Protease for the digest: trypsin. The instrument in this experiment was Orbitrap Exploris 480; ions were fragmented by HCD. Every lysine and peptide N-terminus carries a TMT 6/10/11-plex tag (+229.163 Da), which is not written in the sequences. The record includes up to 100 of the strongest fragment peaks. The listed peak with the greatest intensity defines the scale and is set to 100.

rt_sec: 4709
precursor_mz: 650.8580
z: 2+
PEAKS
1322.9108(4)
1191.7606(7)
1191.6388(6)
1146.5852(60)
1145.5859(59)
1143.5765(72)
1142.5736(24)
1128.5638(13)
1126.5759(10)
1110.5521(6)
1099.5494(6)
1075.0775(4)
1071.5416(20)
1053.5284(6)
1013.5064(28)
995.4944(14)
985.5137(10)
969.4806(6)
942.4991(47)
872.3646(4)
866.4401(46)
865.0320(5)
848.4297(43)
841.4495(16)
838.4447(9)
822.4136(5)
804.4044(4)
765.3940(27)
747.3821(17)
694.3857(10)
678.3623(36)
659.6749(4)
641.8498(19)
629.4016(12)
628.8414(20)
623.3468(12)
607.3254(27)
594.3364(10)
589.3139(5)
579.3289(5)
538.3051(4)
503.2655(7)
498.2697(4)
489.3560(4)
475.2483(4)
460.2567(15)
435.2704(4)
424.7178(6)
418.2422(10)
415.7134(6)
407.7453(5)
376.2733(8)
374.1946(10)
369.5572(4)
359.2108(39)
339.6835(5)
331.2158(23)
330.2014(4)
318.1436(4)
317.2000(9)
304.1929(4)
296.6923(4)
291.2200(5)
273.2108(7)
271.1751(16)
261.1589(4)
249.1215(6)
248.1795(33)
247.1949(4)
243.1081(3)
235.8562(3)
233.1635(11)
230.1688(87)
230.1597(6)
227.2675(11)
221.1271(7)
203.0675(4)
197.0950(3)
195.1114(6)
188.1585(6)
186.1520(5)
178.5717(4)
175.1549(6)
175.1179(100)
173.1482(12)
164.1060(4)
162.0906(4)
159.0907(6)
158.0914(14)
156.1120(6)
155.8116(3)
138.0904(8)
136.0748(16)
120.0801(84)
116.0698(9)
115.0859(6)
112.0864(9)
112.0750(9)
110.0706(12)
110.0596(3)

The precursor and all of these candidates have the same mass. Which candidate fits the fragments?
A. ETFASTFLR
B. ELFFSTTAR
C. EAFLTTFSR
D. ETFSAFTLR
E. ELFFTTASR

Which one? A, ETFASTFLR. Matched b and y ions by option: 13 for A, 4 for B, 4 for C, 10 for D and 4 for E.

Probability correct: 99%
Assigned peaks: 112.0864 = Imm-R-NH3, 120.0801 = Imm-F, 158.0914 = y1-NH3, 175.1179 = y1, 221.1271 = int(TF-CO), 230.1688 = whole tag, 233.1635 = int(FL-CO), 249.1215 = int(TF), 261.1589 = int(FL), 271.1751 = y2-NH3, 331.2158 = a1, 359.2108 = b1, 418.2422 = y3-NH3, 435.2704 = y3, 460.2567 = b2, 579.3289 = a3, 589.3139 = b3-H2O, 607.3254 = b3, 623.3468 = y5, 641.8498 = parent-H2O++, 678.3623 = b4, 694.3857 = y6, 747.3821 = b5-H2O, 765.3940 = b5, 838.4447 = a6, 841.4495 = y7, 848.4297 = b6-H2O, 866.4401 = b6, 942.4991 = y8, 985.5137 = a7, 995.4944 = b7-H2O, 1013.5064 = b7